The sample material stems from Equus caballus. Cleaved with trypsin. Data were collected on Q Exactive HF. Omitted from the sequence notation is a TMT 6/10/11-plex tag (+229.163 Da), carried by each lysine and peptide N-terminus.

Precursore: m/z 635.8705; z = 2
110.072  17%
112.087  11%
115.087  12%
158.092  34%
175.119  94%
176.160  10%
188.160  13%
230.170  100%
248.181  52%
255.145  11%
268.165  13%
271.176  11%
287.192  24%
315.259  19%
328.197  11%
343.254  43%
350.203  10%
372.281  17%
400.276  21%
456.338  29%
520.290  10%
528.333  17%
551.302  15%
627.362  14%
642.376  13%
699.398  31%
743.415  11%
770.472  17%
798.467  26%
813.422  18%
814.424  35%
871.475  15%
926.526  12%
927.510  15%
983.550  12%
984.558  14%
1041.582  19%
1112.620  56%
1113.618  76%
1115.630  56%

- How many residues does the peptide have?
  Residues: 10.

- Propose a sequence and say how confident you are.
  GLQNGVQGLR
Probability correct: 0.99
Not ruled out: n/a

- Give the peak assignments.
    112.087 R-NH3 immonium
  158.092 y1-NH3+
  175.119 y1+
  230.170 cleaved tag
  271.176 y2-NH3+
  287.192 b1+
  328.197 y3-NH3+
  372.281 a2+
  400.276 b2+
  528.333 b3+
  627.362 parent-NH3++
  642.376 b4+
  699.398 b5+
  743.415 y7+
  770.472 a6+
  798.467 b6+
  871.475 y8+
  926.526 b7+
  983.550 b8+
  984.558 y9+

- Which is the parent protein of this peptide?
  L-2-hydroxyglutarate dehydrogenase, mitochondrial (L2HGDH, A0A9L0R891), residues 351 to 360.